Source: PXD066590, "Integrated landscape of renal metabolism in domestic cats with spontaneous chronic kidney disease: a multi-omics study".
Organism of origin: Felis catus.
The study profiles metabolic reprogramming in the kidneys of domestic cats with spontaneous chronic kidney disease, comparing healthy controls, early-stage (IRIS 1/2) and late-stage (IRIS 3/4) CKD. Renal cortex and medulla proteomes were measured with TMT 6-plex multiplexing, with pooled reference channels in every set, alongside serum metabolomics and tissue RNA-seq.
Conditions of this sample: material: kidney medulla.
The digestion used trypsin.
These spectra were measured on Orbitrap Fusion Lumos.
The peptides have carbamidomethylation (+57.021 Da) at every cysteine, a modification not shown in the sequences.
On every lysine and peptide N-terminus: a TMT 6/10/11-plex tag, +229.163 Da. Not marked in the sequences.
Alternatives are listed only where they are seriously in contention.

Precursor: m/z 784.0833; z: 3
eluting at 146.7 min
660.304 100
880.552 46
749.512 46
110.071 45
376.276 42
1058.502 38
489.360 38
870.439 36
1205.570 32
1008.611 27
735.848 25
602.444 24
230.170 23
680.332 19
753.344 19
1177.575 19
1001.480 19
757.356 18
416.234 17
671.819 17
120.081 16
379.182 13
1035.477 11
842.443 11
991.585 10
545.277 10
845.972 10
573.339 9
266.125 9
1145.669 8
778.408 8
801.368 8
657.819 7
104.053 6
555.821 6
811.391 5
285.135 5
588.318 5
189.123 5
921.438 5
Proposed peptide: ADEDPIMGFHQMFLLK
Reliability: secure, 99%
Also possible: nothing close
Modified residues: only the fixed ones | Share of listed intensity explained: 88% | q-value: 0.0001 | Protein match: NTF2-related export protein (NUTF2, A0ABI7W8F0) | Location: 114-129 | Protein's organism: Felis catus | Observed mass: 2349.228 Da
Peak annotations:
104.053: Imm-M
110.071: Imm-H
120.081: Imm-F
230.170: whole tag
266.125: HQ internal
285.135: FH internal
376.276: y1
416.234: b2
489.360: y2
545.277: b3
573.339: y7^2+
602.444: y3
660.304: b4
671.819: b10^2+
735.848: b11^2+
749.512: y4
757.356: b5
778.408: precursor-NH3^3+
801.368: b12^2+
842.443: a6
845.972: y12^2+
870.439: b6
880.552: y5
991.585: y6-NH3
1001.480: b7
1008.611: y6
1058.502: b8
1145.669: y7
1177.575: a9
1205.570: b9